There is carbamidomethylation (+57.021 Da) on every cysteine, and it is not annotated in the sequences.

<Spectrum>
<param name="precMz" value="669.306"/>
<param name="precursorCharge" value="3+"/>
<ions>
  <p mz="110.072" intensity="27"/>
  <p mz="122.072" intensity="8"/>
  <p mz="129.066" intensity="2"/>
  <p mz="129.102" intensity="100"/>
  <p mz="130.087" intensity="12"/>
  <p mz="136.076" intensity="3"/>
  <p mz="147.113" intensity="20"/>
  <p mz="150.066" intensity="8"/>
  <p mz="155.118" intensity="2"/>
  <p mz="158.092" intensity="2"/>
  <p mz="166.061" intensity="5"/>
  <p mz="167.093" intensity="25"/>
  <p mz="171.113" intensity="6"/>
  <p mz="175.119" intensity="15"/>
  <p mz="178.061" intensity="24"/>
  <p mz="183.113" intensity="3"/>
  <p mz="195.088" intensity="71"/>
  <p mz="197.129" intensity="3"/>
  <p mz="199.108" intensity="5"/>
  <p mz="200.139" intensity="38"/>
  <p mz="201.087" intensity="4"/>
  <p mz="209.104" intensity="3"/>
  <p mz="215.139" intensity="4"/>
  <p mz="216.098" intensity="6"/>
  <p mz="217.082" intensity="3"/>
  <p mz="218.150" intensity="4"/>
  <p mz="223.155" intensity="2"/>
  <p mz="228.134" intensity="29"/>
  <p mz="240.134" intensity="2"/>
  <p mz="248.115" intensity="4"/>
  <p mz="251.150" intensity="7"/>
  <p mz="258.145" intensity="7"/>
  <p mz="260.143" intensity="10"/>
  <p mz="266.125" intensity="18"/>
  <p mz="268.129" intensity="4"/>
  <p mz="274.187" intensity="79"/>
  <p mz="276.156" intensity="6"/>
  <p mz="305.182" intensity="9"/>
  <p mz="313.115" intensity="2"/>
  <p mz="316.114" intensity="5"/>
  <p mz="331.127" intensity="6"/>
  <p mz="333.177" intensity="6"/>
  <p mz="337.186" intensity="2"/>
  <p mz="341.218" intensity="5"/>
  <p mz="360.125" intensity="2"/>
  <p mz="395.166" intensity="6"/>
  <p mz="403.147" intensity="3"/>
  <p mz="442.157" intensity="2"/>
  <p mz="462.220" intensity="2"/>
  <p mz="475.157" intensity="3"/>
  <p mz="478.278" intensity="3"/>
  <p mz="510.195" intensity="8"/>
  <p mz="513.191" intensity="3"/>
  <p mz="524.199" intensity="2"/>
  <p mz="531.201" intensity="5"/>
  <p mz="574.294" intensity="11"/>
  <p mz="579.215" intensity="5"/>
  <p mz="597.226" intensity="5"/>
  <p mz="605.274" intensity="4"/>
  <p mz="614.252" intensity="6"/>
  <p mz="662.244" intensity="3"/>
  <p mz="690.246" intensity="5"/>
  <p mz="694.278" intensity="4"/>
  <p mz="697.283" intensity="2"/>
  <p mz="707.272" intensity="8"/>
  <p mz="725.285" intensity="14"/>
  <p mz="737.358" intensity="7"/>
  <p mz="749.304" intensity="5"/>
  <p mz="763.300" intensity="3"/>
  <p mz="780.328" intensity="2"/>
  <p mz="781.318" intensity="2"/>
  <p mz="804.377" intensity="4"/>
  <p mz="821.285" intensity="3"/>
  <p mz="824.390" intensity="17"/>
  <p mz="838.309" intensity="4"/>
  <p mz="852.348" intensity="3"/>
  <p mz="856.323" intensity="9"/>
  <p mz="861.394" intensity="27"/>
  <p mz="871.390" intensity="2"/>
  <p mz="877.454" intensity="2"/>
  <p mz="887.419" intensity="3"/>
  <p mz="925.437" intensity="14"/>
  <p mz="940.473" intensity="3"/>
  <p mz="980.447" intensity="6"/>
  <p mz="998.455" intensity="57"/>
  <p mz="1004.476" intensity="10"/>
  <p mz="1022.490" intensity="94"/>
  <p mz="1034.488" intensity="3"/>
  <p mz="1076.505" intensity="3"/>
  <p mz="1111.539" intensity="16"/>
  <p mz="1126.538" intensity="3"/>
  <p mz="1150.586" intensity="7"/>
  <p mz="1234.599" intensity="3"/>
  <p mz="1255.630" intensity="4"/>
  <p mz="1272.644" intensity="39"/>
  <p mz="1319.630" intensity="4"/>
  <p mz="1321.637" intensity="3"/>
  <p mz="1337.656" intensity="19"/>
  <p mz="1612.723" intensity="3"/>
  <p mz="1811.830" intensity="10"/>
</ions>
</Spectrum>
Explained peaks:
- y1 +R, 175.119
- y2 +V, 274.187
- y5 +GQD, 574.294
- y6 +Y, 737.358
- y7 +S, 824.390
- y8 +T, 925.437
- y9 +P, 1022.490
- y10 +K, 1150.586
- y16, 1811.830
- b2 +GH, 195.088
- b3 +A, 266.125
- b4 +E, 395.166
- b5 +D, 510.195
- b6 +S, 597.226
- b7 +Q, 725.285
- b8 +M, 856.323
- y1-NH3, 158.092
- y9-H2O, 1004.476
- b3-H2O, 248.115
- b6-H2O, 579.215
- b7-H2O, 707.272
- b8-H2O, 838.309
- a2, 167.093
- PT-CO internal, 171.113
- PT internal, 199.108
- AE internal, 201.087
- HA internal, 209.104
- SQ internal, 216.098
- MK internal, 260.143
- DSQ-H2O internal, 313.115
- AED internal, 316.114
- DSQ internal, 331.127
- AEDS internal, 403.147
- imm H, 110.072
- imm Y, 136.076
Matches:
  GHAEDSQMKPTSYGQDVR	almost certain
Modifications: none | Formula: C82H128N26O31S | Bond coverage: 14 of 17 | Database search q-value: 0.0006 | Measured neutral mass: 2004.896 Da

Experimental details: Species listed for the study: Spodoptera frugiperda and Trichoplusia ni. The digest was prepared with trypsin. Where isotope peaks gave a fragment's charge, it was converted to its singly charged m/z.